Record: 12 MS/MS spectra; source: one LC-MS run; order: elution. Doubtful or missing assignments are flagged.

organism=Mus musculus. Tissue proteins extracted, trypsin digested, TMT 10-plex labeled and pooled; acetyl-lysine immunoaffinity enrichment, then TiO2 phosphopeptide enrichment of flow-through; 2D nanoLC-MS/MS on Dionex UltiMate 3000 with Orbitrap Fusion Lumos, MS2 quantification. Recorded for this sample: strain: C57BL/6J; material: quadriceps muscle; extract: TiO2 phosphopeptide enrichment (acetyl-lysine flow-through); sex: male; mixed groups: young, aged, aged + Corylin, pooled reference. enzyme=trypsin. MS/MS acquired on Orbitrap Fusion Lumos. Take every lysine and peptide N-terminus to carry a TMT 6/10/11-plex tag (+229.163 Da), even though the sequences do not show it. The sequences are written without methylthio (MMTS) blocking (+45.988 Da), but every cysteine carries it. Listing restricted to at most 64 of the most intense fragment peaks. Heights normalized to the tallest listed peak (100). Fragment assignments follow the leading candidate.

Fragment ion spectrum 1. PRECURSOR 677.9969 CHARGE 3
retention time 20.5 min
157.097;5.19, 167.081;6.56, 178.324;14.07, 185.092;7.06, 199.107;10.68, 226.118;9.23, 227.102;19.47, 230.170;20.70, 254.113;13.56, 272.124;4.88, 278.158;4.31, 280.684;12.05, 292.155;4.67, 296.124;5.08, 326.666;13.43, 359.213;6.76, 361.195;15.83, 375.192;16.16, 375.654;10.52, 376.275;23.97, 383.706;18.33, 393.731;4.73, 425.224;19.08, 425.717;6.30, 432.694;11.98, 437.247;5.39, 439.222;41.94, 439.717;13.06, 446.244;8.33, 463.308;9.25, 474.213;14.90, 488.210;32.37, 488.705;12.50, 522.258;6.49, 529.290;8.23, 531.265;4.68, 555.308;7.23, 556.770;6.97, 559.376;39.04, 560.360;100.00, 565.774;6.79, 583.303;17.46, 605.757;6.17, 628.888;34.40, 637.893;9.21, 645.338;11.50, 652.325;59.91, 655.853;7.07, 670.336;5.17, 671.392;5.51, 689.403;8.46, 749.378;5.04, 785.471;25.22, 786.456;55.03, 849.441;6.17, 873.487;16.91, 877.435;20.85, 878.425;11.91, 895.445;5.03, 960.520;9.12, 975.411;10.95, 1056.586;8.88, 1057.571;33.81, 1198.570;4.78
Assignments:
376.275,y(1) +K
463.308,y(2) +S
560.360,y(3) +P
280.684,y(3)^2
689.403,y(4) +E
786.456,y(5) +P
393.731,y(5)^2
873.487,y(6) +S
437.247,y(6)^2
960.520,y(7) +S
1057.571,y(8) +P
529.290,y(8)^2
359.213,b(1) +Q[Deamidated]
375.654,b(4)^2 +S[Phospho]HS
975.411,b(6) +PQ
488.210,b(6)^2
671.392,y(4)-H2O
652.325,b(4)-H3PO4
326.666,b(4)-H3PO4^2
749.378,b(5)-H3PO4
375.192,b(5)-H3PO4^2
877.435,b(6)-H3PO4
439.222,b(6)-H3PO4^2
531.265,b(8)-H3PO4^2
645.338,precursor-H3PO4^3
157.097,internal SP-CO
167.081,internal SP-H2O
185.092,internal SP
199.107,internal PE-CO
226.118,internal PQ
227.102,internal PE
254.113,internal PSS-H2O
272.124,internal PSS
230.170,intact tag
Proposed peptide: Q[Deamidated]S[Phospho]HSPQPSSPEPSK
Reliability: 90%
Alternatives: nothing close
Calculated monoisotopic mass: 2030.9716 Da; Mass error: -1.3 ppm

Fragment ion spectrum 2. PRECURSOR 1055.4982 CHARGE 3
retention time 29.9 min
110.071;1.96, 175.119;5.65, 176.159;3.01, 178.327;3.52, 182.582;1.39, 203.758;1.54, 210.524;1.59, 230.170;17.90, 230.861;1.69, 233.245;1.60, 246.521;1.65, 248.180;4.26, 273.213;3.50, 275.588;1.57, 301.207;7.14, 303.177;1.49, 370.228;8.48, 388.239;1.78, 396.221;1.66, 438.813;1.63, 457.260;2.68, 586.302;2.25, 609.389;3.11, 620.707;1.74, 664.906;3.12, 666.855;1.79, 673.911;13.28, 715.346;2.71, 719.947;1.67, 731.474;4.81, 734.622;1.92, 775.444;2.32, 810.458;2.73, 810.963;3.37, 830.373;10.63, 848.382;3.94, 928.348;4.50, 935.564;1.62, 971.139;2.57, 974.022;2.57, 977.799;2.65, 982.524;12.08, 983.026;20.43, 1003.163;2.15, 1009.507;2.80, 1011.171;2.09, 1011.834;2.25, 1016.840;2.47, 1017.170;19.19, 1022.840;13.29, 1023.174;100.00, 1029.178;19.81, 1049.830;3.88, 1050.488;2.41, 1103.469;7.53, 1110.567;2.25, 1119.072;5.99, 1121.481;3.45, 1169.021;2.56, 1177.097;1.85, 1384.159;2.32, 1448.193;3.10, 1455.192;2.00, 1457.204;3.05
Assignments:
175.119,y(1) +R
731.474,y(5)
609.389,y(7)^2 +KE
673.911,y(8)^2 +E
810.458,y(11)^2 +ASD
982.524,y(15)^2
1119.072,y(18)^2 +GTN[Deamidated]
301.207,b(1) +A
388.239,b(2) +S
928.348,b(6)
664.906,y(8)-H2O^2
1110.567,y(18)-NH3^2
370.228,b(2)-H2O
457.260,b(3)-H3PO4
586.302,b(4)-H3PO4
715.346,b(5)-H3PO4
830.373,b(6)-H3PO4
1103.469,b(9)-H3PO4
273.213,a(1)
1022.840,precursor-H3PO4^3
1049.830,precursor-NH3^3
230.170,intact tag
810.963,y(11)^2+i
983.026,y(15)^2+i
Proposed peptide: ASS[Phospho]EEDGTN[Deamidated]GASEASDEKEAAGKR
Reliability: 90%
Alternatives: nothing close
Calculated monoisotopic mass: 3163.4763 Da; Mass error: -1.1 ppm

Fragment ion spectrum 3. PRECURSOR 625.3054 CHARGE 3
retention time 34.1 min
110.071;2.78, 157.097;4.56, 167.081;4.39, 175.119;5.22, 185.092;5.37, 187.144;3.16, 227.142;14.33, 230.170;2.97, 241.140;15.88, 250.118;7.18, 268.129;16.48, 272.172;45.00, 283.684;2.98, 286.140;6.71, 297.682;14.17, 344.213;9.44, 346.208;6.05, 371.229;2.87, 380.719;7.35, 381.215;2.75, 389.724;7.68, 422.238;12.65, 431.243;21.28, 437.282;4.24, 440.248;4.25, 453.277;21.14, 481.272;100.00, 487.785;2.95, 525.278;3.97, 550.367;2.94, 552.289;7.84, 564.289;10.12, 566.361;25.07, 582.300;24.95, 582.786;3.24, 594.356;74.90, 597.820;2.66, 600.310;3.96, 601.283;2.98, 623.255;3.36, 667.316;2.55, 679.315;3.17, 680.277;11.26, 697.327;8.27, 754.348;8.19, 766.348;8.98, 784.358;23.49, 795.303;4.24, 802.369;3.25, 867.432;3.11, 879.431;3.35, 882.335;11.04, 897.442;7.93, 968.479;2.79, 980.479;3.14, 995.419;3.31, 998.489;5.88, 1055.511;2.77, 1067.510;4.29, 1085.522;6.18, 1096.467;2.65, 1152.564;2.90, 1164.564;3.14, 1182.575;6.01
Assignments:
175.119,y(1) +R
272.172,y(2) +P
623.255,y(5) +PSS[Phospho]
680.277,y(6) +G
795.303,y(7) +D
882.335,y(8) +S
995.419,y(9) +L
1096.467,y(10) +T
697.327,y(13)^2 +LPS
344.213,b(2) +GG
481.272,b(3) +H
241.140,b(3)^2
594.356,b(4) +L
297.682,b(4)^2
346.208,b(5)^2 +P
389.724,b(6)^2 +S
440.248,b(7)^2 +T
597.820,b(10)^2 +LSD
525.278,y(5)-H3PO4
582.300,y(6)-H3PO4
784.358,y(8)-H3PO4
897.442,y(9)-H3PO4
998.489,y(10)-H3PO4
1085.522,y(11)-H3PO4
1182.575,y(12)-H3PO4
380.719,b(6)-H2O^2
431.243,b(7)-H2O^2
487.785,b(8)-H2O^2
453.277,a(3)
566.361,a(4)
157.097,internal PS-CO
167.081,internal PS-H2O
185.092,internal PS
268.129,internal PST-H2O
286.140,internal PST
601.283,internal PSTLSD
110.071,Imm-H
230.170,intact tag
Proposed peptide: GGHLPSTLSDGPSS[Phospho]PR
Reliability: 95%
Alternatives: nothing close
Calculated monoisotopic mass: 1872.8934 Da; Mass error: +0.5 ppm; Termini: one end was not made by the enzyme

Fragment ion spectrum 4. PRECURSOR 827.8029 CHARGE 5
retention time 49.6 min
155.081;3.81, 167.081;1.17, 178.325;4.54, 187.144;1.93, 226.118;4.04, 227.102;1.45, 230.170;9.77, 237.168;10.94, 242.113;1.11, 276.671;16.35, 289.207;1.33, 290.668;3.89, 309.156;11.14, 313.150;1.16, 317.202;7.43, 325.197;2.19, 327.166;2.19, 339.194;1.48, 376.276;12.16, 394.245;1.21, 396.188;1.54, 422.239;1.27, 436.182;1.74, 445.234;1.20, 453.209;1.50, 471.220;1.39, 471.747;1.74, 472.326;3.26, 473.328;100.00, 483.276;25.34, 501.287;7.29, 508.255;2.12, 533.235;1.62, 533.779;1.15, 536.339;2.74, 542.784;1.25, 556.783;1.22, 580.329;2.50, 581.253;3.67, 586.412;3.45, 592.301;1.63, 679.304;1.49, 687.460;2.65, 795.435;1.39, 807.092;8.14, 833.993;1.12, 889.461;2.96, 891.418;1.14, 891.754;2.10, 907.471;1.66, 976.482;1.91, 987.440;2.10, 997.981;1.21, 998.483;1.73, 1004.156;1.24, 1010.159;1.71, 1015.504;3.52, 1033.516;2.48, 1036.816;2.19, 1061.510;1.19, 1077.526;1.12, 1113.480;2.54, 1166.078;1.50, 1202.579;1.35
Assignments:
376.276,y(1) +K
473.328,y(2) +P
237.168,y(2)^2
586.412,y(3) +I
687.460,y(4) +T
317.202,b(1) +S
581.253,b(3) +PS[Phospho]
987.440,b(7)
483.276,b(3)-H3PO4
580.329,b(4)-H3PO4
889.461,b(7)-H3PO4
1033.516,b(9)-H3PO4
1113.480,b(9)-H2O
289.207,a(1)
155.081,internal PG
226.118,internal PGA
227.102,internal PE
242.113,internal GSP
313.150,internal GSPA
327.166,internal SPAA
471.220,internal PASGAS
230.170,intact tag
Proposed peptide: SPS[Phospho]PPPDGSPAAT[Phospho]PEIRVNHEPEPASGASPGATIPK selected as M+1
Reliability: 45%
Alternatives: SPS[Phospho]PPPDGSPAATPEIRVNHEPEPASGAS[Phospho]PGATIPK selected as M+1 (prob. 20%); SPS[Phospho]PPPDGS[Phospho]PAATPEIRVNHEPEPASGASPGATIPK selected as M+1 (prob. 15%); something unlisted (prob. 20%)

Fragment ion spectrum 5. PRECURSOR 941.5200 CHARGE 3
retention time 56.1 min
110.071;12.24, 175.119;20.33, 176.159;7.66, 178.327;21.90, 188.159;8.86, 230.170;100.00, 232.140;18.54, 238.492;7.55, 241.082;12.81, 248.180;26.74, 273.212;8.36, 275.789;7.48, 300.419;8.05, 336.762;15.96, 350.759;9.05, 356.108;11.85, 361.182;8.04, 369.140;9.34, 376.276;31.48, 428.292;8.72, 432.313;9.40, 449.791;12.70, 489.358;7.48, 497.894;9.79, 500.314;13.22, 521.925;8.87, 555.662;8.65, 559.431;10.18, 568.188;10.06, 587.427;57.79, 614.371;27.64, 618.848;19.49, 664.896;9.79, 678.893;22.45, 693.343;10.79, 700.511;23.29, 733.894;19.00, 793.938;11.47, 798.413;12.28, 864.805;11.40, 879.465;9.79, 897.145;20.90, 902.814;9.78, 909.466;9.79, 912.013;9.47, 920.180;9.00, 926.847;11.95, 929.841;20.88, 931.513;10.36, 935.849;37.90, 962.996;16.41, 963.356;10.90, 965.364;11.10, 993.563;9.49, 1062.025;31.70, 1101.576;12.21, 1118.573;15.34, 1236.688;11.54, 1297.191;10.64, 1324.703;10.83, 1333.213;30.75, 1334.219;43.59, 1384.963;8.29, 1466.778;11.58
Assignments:
175.119,y(1) +R
232.140,y(2) +G
361.182,y(3) +E
1236.688,y(9)
618.848,y(9)^2
1466.778,y(11) +TE
733.894,y(11)^2
798.413,y(12)^2 +E
962.996,y(15)^2 +TVE
1062.025,y(17)^2 +S[Dehydrated]E
1118.573,y(18)^2 +L
587.427,b(1) +K
700.511,b(2) +L
350.759,b(2)^2
449.791,b(4)^2 +S[Dehydrated]E
500.314,b(5)^2 +T
614.371,b(7)^2 +VE
678.893,b(8)^2 +E
793.938,b(10)^2 +TE
879.465,b(12)^2 +GN
559.431,a(1)
935.849,precursor-NH3^3
230.170,intact tag
Proposed peptide: KLS[Dehydrated]ETVEETEGNSFKLEGR
Reliability: 75%
Alternatives: KLSE[Dehydrated]TVEETEGNSFKLEGR (prob. 10%)

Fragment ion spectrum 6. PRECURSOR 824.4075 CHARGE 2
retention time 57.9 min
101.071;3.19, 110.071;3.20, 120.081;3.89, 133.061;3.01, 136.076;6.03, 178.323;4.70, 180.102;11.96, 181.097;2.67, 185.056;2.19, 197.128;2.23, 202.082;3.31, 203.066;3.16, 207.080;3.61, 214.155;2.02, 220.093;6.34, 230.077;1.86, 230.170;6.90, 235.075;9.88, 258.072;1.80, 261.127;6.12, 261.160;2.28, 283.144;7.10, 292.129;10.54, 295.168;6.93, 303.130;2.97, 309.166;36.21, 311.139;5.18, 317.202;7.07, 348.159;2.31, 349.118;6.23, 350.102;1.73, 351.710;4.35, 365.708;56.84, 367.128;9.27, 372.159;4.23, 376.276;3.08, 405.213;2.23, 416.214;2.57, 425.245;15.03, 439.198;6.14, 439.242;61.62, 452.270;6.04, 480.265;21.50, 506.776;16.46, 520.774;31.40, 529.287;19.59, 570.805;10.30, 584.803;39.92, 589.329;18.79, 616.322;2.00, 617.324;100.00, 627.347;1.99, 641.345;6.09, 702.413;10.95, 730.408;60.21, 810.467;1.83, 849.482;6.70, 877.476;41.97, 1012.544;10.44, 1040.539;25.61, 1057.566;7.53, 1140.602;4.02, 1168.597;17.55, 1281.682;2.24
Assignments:
133.061,y(1) +N
220.093,y(2) +S
367.128,y(3) +M[Oxidation]
317.202,b(1) +S
480.265,b(2) +Y
617.324,b(3) +H
730.408,b(4) +I
877.476,b(5) +F
439.242,b(5)^2
1040.539,b(6) +Y
520.774,b(6)^2
1168.597,b(7) +Q
584.803,b(7)^2
1281.682,b(8) +I
641.345,b(8)^2
202.082,y(2)-H2O
203.066,y(2)-NH3
303.130,y(3)-CH4SO
349.118,y(3)-H2O
350.102,y(3)-NH3
416.214,y(4)-CH4SO
452.270,a(2)
589.329,a(3)
702.413,a(4)
849.482,a(5)
1012.544,a(6)
1140.602,a(7)
207.080,internal M[Oxidation]S-CO
235.075,internal M[Oxidation]S
261.127,internal IM[Oxidation]
261.160,internal IF
283.144,internal FY-CO
292.129,internal YQ
311.139,internal FY
348.159,internal IM[Oxidation]S
405.213,internal YQI
439.198,internal FYQ
101.071,Imm-Q
110.071,Imm-H
120.081,Imm-F
136.076,Imm-Y
230.170,intact tag
Proposed peptide: SYHIFYQIM[Oxidation]SN
Reliability: 99%
Alternatives: nothing close
Calculated monoisotopic mass: 1646.7966 Da; Mass error: +2.4 ppm; Termini: one end was not made by the enzyme

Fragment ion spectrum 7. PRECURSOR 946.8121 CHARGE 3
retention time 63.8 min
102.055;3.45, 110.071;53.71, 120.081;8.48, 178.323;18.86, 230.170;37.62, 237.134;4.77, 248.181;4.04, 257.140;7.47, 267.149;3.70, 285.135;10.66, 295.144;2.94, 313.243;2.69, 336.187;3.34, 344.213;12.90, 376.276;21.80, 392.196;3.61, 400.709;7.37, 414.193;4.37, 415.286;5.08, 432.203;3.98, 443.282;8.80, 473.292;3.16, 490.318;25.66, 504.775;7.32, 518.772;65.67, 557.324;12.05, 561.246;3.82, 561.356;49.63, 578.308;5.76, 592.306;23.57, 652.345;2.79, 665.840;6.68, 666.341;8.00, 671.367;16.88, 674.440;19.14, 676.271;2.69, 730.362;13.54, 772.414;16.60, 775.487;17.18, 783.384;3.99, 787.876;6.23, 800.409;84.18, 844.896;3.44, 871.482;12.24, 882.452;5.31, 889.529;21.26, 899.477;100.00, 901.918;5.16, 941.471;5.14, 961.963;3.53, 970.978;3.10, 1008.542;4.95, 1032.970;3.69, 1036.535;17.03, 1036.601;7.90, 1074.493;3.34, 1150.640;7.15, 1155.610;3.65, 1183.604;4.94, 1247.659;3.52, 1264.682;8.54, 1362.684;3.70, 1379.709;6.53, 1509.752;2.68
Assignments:
376.276,y(1) +K
490.318,y(2) +N
561.356,y(3) +A
674.440,y(4) +I
775.487,y(5) +T
889.529,y(6) +N
1036.601,y(7) +F
1150.640,y(8) +N
1264.682,y(9) +N
1379.709,y(10) +N[Deamidated]
344.213,b(1) +N
443.282,b(2) +V
557.324,b(3) +N
671.367,b(4) +N
800.409,b(5) +E
899.477,b(6) +V
1036.535,b(7) +H
518.772,b(7)^2
1183.604,b(8) +F
592.306,b(8)^2
665.840,b(9)^2 +F
730.362,b(10)^2 +E
787.876,b(11)^2 +N[Deamidated]
844.896,b(12)^2 +N
901.918,b(13)^2 +N
473.292,y(2)-NH3
1247.659,y(9)-NH3
1362.684,y(10)-NH3
961.963,y(14)-NH3^2
783.384,b(5)-NH3
882.452,b(6)-NH3
1074.493,b(16)-NH3^2
415.286,a(2)
772.414,a(5)
871.482,a(6)
1008.542,a(7)
1155.610,a(8)
237.134,internal VH
257.140,internal HF-CO
267.149,internal FF-CO
285.135,internal HF
295.144,internal FF
432.203,internal HFF
561.246,internal HFFE
102.055,Imm-E
110.071,Imm-H
120.081,Imm-F
230.170,intact tag
666.341,b(9)^2+i
Proposed peptide: NVNNEVHFFEN[Deamidated]NNFNTIANK
Reliability: 99%
Alternatives: nothing close
Calculated monoisotopic mass: 2837.4139 Da; Mass error: +0.2 ppm

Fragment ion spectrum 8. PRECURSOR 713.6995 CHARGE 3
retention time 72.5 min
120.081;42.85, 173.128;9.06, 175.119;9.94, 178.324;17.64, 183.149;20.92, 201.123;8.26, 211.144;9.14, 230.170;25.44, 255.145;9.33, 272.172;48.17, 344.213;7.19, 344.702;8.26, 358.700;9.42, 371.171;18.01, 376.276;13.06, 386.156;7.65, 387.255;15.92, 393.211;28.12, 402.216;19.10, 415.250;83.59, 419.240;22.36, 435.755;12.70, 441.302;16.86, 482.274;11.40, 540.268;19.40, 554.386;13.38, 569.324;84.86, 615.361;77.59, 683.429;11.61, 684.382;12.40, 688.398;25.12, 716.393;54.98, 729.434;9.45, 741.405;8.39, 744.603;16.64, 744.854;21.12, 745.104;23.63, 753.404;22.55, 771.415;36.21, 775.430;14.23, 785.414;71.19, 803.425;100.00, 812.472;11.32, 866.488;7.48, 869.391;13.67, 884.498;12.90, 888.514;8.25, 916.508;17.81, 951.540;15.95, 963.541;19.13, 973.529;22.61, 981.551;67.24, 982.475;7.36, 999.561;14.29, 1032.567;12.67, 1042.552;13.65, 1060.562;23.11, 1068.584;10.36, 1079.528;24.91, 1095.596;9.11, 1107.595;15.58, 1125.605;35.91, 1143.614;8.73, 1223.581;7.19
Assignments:
175.119,y(1) +R
272.172,y(2) +P
419.240,y(3) +F
615.361,y(5) +PV
869.391,y(7) +SS[Phospho]
982.475,y(8) +L
1079.528,y(9) +P
540.268,y(9)^2
1223.581,y(11) +GS
344.213,b(2) +GG
415.250,b(3) +A
569.324,b(5) +PG
716.393,b(6) +F
803.425,b(7) +S
916.508,b(8) +L
973.529,b(9) +G
1060.562,b(10) +S
255.145,y(2)-NH3
402.216,y(3)-NH3
684.382,y(6)-H3PO4
771.415,y(7)-H3PO4
884.498,y(8)-H3PO4
981.551,y(9)-H3PO4
1068.584,y(10)-H3PO4
1125.605,y(11)-H3PO4
785.414,b(7)-H2O
1042.552,b(10)-H2O
387.255,a(3)
688.398,a(6)
775.430,a(7)
888.514,a(8)
1032.567,a(10)
173.128,internal SL-CO
183.149,internal PL-CO
201.123,internal SL
211.144,internal PL
120.081,Imm-F
230.170,intact tag
Proposed peptide: GGAPGFSLGSPLSS[Phospho]PVFPR
Reliability: 98%
Alternatives: nothing close
Calculated monoisotopic mass: 2138.0764 Da; Mass error: +0.1 ppm; Termini: one end was not made by the enzyme

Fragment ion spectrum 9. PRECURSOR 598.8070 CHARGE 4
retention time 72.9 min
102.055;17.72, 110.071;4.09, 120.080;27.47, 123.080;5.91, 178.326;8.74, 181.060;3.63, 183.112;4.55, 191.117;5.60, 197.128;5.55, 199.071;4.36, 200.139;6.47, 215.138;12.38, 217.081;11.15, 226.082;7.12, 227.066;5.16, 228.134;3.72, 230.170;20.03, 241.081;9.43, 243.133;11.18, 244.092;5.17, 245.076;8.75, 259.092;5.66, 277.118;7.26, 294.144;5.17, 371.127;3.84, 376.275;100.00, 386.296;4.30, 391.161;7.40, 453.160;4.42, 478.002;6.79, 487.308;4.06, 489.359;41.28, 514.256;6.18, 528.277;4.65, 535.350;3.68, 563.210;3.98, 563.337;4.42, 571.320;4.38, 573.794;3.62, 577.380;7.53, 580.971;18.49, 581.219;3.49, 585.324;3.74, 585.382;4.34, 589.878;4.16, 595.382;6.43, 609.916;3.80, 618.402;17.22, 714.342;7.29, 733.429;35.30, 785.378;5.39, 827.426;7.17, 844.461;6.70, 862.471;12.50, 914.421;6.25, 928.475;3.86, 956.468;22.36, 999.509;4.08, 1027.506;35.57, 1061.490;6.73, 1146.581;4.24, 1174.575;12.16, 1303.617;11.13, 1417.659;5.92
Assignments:
376.275,y(1) +K
489.359,y(2) +L
618.402,y(3) +E
862.471,y(5) +DE
1174.575,b(8)
1303.617,b(9) +E
1417.659,b(10) +N
844.461,y(5)-H2O
1146.581,a(8)
102.055,Imm-E
230.170,intact tag
Proposed peptide: IQNNWS[Dehydrated]YGENIDEELK
Reliability: 30%
Alternatives: something unlisted (prob. 70%)

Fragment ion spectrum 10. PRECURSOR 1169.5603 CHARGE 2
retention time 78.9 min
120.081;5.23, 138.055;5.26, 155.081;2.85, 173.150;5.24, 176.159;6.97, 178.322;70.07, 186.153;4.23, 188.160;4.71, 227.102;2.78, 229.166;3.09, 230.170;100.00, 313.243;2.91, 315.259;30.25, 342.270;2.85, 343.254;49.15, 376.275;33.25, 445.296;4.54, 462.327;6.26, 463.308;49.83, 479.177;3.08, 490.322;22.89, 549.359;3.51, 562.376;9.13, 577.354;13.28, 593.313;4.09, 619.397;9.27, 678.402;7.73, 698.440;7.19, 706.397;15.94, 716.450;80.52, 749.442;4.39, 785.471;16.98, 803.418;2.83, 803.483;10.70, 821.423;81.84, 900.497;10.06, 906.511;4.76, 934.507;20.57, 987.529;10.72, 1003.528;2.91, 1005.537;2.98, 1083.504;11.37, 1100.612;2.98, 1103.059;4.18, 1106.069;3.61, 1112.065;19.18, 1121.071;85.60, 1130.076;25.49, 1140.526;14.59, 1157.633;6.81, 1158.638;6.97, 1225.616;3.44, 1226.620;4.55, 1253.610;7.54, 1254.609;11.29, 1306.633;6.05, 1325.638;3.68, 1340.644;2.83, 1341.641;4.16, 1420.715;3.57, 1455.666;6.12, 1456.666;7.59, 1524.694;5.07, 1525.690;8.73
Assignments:
376.275,y(1) +K
463.308,y(2) +S
562.376,y(3) +V
619.397,y(4) +G
716.450,y(5) +P
803.483,y(6) +S
343.254,b(1) +I
490.322,b(2) +F
577.354,b(3) +S
706.397,b(4) +E
821.423,b(5) +N[Deamidated]
934.507,b(6) +I
1083.504,b(7) +C
1140.526,b(8) +G
1253.610,b(9) +L
445.296,y(2)-H2O
698.440,y(5)-H2O
785.471,y(6)-H2O
900.497,y(7)-H2O
987.529,y(8)-H3PO4
1100.612,y(9)-H3PO4
1157.633,y(10)-H3PO4
1306.633,y(11)-H3PO4
803.418,b(5)-H2O
1524.694,b(12)-H3PO4
315.259,a(1)
462.327,a(2)
549.359,a(3)
678.402,a(4)
906.511,a(6)
1225.616,a(9)
155.081,internal PG
479.177,internal FSEN[Deamidated]
120.081,Imm-F
230.170,intact tag
1158.638,y(10)-H3PO4+i
1226.620,a(9)+i
1254.609,b(9)+i
1525.690,b(12)-H3PO4+i
Proposed peptide: IFSEN[Deamidated]ICGLS[Phospho]DSPGVSK
Reliability: 90%
Alternatives: nothing close
Calculated monoisotopic mass: 2337.1039 Da; Mass error: +0.9 ppm

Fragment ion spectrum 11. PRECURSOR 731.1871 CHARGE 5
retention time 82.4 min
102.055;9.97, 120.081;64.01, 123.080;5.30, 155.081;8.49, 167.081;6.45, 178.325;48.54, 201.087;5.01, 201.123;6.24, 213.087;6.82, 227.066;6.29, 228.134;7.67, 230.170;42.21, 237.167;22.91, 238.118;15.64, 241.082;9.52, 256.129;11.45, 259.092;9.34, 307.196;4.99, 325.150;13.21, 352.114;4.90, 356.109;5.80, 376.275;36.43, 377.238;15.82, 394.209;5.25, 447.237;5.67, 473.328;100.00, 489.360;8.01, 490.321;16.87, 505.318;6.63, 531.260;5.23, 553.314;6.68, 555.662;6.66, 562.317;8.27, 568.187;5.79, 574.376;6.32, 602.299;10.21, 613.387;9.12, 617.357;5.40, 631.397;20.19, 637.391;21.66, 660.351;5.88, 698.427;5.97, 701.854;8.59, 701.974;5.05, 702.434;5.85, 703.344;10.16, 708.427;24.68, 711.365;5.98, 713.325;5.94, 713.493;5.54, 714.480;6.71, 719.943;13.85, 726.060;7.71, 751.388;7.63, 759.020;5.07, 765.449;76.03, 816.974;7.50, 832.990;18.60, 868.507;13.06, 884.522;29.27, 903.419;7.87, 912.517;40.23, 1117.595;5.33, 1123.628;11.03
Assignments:
376.275,y(1) +K
473.328,y(2) +P
237.167,y(2)^2
574.376,y(3) +T
631.397,y(4) +G
702.434,y(5) +A
377.238,b(1) +F
490.321,b(2) +L
637.391,b(3) +F
708.427,b(4) +A
765.449,b(5) +G
912.517,b(6) +F
613.387,y(4)-H2O
307.196,y(4)-H2O^2
868.507,y(7)-H3PO4
1123.628,y(10)-H3PO4
562.317,y(10)-H3PO4^2
602.299,y(10)-H2O^2
884.522,a(6)
155.081,internal PG
201.123,internal SL
238.118,internal PGT-H2O
256.129,internal PGT
102.055,Imm-E
120.081,Imm-F
230.170,intact tag
Proposed peptide: FLFAGFPGTFSLQDKESVPSAS[Phospho]PAGTPK selected as M+1
Reliability: 85%
Alternatives: something unlisted (prob. 15%)
Calculated monoisotopic mass: 3649.9042 Da

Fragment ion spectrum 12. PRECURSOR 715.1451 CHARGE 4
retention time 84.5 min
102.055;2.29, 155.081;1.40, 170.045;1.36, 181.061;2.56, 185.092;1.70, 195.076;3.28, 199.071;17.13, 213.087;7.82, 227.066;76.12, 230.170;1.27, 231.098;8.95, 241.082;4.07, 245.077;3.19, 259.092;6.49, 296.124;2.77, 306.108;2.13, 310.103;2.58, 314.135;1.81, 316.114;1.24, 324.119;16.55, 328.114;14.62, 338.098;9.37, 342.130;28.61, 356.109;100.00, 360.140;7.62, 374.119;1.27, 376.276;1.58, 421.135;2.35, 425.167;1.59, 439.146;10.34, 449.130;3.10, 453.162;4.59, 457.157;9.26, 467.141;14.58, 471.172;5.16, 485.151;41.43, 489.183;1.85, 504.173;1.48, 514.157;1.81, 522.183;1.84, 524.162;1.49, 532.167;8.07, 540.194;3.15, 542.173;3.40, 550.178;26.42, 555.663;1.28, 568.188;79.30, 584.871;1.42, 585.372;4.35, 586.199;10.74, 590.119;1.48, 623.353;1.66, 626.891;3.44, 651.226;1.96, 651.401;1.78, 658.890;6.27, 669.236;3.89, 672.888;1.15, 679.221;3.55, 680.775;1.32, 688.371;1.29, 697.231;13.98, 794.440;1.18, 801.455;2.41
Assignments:
376.276,y(1) +K
623.353,y(8)^2
672.888,y(9)^2 +V
688.371,b(4)
801.455,b(5) +L
102.055,Imm-E
230.170,intact tag
Proposed peptide: EEISLLEDLNQVIEN[Deamidated]RLENK
Reliability: 30%
Alternatives: EEISLLEDLNQVIENRLEN[Deamidated]K (prob. 5%); something unlisted (prob. 65%)